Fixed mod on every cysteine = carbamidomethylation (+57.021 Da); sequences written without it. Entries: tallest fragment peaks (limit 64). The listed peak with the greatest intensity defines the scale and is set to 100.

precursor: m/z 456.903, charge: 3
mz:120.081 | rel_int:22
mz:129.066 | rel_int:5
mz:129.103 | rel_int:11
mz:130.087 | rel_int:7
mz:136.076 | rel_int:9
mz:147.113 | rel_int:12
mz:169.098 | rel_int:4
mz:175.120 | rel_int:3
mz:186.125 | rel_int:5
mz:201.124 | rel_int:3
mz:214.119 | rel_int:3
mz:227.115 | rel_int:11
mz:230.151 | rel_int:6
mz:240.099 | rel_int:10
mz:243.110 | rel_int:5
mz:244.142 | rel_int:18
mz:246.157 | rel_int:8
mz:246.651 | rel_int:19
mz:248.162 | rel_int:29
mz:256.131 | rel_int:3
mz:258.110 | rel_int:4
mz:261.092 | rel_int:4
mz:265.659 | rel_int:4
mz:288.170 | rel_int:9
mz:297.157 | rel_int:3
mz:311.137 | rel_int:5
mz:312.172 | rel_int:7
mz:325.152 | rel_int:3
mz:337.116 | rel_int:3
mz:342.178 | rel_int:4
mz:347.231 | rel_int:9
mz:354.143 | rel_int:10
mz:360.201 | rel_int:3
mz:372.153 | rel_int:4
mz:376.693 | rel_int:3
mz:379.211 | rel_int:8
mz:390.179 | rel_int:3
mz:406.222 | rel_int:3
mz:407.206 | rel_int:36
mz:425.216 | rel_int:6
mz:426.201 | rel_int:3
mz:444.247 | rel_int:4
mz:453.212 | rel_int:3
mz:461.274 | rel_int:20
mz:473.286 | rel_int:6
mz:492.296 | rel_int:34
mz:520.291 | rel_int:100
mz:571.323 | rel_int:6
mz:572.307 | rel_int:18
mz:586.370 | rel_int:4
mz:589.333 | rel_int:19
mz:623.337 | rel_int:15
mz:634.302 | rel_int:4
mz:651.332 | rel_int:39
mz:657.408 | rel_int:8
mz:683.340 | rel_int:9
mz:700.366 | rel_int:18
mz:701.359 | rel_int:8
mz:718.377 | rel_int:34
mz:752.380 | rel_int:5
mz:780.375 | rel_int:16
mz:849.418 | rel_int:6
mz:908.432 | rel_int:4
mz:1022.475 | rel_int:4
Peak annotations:
  147.113 y1+
  248.162 y2+
  347.231 y3+
  461.274 y4+
  589.333 y5+
  718.377 y6+
  849.418 y7+
  425.216 y7++
  244.142 b2+
  407.206 b3+
  520.291 b4+
  651.332 b5+
  780.375 b6+
  908.432 b7+
  1022.475 b8+
  129.103 y1-H2O+
  130.087 y1-NH3+
  230.151 y2-H2O+
  444.247 y4-NH3+
  571.323 y5-H2O+
  572.307 y5-NH3+
  700.366 y6-H2O+
  227.115 b2-NH3+
  390.179 b3-NH3+
  634.302 b5-NH3+
  379.211 a3+
  492.296 a4+
  623.337 a5+
  752.380 a6+
  186.125 int NV-CO
  201.124 int VT
  214.119 int NV
  240.099 int EQ-H2O
  243.110 int QN
  258.110 int EQ
  261.092 int ME
  342.178 int QNV
  354.143 int EQN-H2O
  372.153 int EQN
  136.076 immonium Y
Peptide call: SRYLMEQNVTK [near certain, 99%]
Elemental formula: C58H97N17O19S
Theoretical neutral mass: 1367.6867 Da
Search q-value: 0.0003
From protein: Histone-lysine N-methyltransferase SETD5 (SETD5, Q9C0A6)
Protein's organism: Homo sapiens

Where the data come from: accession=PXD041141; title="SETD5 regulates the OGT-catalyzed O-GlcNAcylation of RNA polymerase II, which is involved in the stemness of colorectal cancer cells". The sample material stems from Homo sapiens. The study asks how SETD5 drives stemness of colorectal cancer cells and whether it mediates OGT-catalyzed O-GlcNAcylation of RNA polymerase II. For mass spectrometry, Flag-tagged SETD5 was expressed in HEK293T cells together with OGT under OGA inhibitor (Thiamet-G) treatment, immunoprecipitated, and gel-digested to map its O-GlcNAcylation sites. Sample conditions: strain: HEK293T; material: cells, anti-FLAG immunoprecipitate (SETD5 gel band); genotype: Flag-SETD5 and OGT overexpression; treatment: Thiamet-G (OGA inhibitor); extract: anti-FLAG immunoprecipitation, in-gel tryptic digest. The proteins were cleaved with trypsin. Fragmentation: HCD; instrument: Orbitrap Fusion Lumos.